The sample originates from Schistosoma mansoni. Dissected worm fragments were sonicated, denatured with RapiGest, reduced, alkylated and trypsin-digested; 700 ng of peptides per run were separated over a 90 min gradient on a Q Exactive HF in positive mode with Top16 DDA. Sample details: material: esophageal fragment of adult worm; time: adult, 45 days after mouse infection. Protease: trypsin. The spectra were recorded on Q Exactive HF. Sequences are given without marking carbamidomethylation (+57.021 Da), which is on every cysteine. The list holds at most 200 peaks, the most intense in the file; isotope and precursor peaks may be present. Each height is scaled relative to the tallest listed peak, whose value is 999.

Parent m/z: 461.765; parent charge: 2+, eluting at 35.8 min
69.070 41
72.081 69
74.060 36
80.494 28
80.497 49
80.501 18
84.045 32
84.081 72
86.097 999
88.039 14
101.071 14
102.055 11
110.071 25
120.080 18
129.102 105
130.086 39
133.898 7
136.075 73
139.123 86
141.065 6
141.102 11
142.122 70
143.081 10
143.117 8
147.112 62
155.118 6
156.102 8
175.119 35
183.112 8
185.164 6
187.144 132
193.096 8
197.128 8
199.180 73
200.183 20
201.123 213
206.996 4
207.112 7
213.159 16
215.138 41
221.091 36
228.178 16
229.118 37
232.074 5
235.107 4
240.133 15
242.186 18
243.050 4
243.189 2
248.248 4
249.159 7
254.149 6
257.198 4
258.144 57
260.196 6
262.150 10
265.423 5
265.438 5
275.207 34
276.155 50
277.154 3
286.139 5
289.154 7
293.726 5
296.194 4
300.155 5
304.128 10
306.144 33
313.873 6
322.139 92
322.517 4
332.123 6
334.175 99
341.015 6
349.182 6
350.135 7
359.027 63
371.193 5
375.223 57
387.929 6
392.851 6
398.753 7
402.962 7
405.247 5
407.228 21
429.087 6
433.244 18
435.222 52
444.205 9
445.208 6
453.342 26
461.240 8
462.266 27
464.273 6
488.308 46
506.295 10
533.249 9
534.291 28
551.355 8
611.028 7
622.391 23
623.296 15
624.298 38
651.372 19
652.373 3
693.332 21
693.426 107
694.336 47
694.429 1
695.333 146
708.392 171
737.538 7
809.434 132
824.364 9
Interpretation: ITGYLVEK [possible]; ITGYIVEK [possible]
These differ only by I and L, which have the same mass.
Observed mass: 921.515 Da
Assigned peaks, assuming the first:
ion	m/z
Imm-V	72.08
Imm-T	74.06
Imm-E-H2O	84.05
Imm-K-NH3	84.08
Imm-L/I	86.10
Imm-E	102.06
y1-H2O	129.10
y1-NH3	130.09
Imm-Y	136.08
y1	147.11
int(LV-CO)	185.16
a2	187.14
int(GY-CO)	193.10
b2-H2O	197.13
int(VE-CO)	201.12
int(LV)	213.16
b2	215.14
int(GY)	221.09
int(VE)	229.12
int(YL-CO)	249.16
b3-H2O	254.15
y2-H2O	258.14
y2	276.16
int(YL)	277.15
int(TGY-H2O)	304.13
int(TGY)	322.14
int(GYL)	334.18
y3	375.22
a4	407.23
int(GYLV)	433.24
b4	435.22
y4	488.31
y5	651.37
y5 iso1	652.37
y6	708.39
y7	809.43